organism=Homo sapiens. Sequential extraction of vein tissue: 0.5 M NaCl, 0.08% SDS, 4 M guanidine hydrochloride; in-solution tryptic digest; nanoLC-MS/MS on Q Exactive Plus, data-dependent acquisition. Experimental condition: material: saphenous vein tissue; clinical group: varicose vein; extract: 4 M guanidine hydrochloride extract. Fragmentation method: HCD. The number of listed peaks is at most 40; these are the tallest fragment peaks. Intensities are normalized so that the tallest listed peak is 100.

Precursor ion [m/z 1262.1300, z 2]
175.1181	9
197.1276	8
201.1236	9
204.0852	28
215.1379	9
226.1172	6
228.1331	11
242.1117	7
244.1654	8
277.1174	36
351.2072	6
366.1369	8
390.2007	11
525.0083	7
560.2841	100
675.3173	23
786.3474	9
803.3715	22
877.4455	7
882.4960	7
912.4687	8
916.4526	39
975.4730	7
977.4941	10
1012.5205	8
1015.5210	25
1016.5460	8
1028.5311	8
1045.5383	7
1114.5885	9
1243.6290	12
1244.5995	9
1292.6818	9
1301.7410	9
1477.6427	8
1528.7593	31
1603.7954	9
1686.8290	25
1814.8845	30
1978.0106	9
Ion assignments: y5 at 560.2841, y8 at 916.4526, b2 at 277.1174, y14 at 1528.7593, y18 at 1814.8845, y16 at 1686.8290, y9 at 1015.5210, y6 at 675.3173, y7 at 803.3715, y11 at 1243.6290, b3 at 390.2007, y10 at 1114.5885, y7-NH3 at 786.3474
ID: FEIFTAGAGTGEVEVVIQDPMGQK
Chance of being right: 99%
Next best: none close
Modified residues: none; Theoretical neutral mass: 2522.2363 Da; Intensity explained: 61%; Cleavages seen: 12 of 23; From protein: Filamin-A (FLNA, P21333); Residues: 404-427; Observed mass: 2522.245 Da; Stretches of unproven order: F1-E2, F4-A6, G7-A8, G9-T10, G11-V13, P20-K24